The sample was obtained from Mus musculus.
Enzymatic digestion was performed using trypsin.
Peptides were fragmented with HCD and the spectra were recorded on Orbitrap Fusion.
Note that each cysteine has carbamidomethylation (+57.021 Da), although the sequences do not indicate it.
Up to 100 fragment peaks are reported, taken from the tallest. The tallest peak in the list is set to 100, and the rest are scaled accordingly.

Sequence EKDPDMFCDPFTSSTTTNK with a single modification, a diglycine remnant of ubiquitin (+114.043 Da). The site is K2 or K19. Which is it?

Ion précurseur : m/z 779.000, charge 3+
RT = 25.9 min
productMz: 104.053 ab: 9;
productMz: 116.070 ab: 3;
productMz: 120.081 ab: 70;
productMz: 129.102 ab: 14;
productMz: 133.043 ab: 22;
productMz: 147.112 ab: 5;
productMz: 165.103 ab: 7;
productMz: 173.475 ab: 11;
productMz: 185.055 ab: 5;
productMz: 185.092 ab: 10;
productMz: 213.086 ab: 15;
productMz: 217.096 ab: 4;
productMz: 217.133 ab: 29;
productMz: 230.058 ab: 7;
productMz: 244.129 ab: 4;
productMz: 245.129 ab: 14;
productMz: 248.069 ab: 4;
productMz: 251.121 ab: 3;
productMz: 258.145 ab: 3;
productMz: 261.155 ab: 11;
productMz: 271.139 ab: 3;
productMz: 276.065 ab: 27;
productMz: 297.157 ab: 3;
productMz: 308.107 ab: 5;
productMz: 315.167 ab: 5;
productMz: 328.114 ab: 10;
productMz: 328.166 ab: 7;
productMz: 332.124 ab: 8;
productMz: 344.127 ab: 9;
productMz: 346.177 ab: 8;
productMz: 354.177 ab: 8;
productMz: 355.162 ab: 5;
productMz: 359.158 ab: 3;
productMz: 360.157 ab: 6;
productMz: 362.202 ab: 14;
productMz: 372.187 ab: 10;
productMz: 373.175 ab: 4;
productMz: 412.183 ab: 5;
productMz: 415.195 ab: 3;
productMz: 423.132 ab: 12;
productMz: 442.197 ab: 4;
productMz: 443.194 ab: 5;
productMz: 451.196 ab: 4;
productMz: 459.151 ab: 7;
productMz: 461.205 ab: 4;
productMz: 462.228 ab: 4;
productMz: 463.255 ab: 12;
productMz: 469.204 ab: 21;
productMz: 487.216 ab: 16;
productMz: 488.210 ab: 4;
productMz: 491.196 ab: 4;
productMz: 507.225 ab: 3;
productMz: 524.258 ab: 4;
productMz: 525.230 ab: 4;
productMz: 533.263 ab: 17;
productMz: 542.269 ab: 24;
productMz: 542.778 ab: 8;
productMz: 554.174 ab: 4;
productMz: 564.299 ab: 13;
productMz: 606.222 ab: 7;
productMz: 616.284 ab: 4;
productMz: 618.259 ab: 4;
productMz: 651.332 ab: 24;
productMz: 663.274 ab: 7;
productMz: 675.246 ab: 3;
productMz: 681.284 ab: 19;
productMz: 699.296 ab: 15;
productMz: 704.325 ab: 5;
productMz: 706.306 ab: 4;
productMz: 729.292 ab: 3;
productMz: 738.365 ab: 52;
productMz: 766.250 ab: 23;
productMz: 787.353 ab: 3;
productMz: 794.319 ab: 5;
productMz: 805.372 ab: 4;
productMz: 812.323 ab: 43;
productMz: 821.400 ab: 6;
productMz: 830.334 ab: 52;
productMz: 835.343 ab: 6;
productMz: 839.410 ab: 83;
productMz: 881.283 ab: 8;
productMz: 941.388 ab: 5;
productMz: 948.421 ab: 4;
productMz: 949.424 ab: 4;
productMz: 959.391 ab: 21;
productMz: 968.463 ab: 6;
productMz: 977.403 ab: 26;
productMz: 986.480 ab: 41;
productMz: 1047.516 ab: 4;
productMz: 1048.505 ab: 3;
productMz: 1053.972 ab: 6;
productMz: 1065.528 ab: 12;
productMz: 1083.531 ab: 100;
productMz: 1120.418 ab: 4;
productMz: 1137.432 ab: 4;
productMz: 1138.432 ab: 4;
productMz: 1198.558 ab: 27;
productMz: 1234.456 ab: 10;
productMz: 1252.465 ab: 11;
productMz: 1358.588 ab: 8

The site that agrees with b6 at 830.334, y8 at 839.410 and y10 at 1083.531 is K2 and not K19. Modification site K2, peptide EK[+114.0429]DPDMFCDPFTSSTTTNK.

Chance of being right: 0.99
Matched peaks: imm(M) (104.053); imm(F) (120.081); y1-H2O (129.102); imm(C(cam)) (133.043); y1 (147.112); int. DP-CO (185.092); int. DP (213.086); int. PF-CO (217.133); y2-NH3 (244.129); int. PF (245.129); int. CD-CO (248.069); y2 (261.155); int. CD (276.065); int. FC (308.107); int. DPD (328.114); int. PFT-H2O (328.166); int. PDM (344.127); int. PFT (346.177); b2-H2O (354.177); b2-NH3 (355.162); int. DPF (360.157); y3 (362.202); b2 (372.187); int. FCD (423.132); int. DPDM (459.151); int. DPFT (461.205); y4 (463.255); b3-H2O (469.204); b3 (487.216); int. PDMF (491.196); y10-H2O++ (533.263); y10++ (542.269); int. DMFC (554.174); y5 (564.299); y6 (651.332); b5-H2O (681.284); b5 (699.296); y7 (738.365); int. PDMFCD (766.250); b6-H2O (812.323); y8-H2O (821.400); b6 (830.334); y8 (839.410); b7-H2O (959.391); y9-H2O (968.463); b7 (977.403); y9 (986.480); y10-H2O (1065.528); y10 (1083.531); b8 (1137.432); b8 13C (1138.432); y11 (1198.558); b9-H2O (1234.456); b9 (1252.465); y12 (1358.588)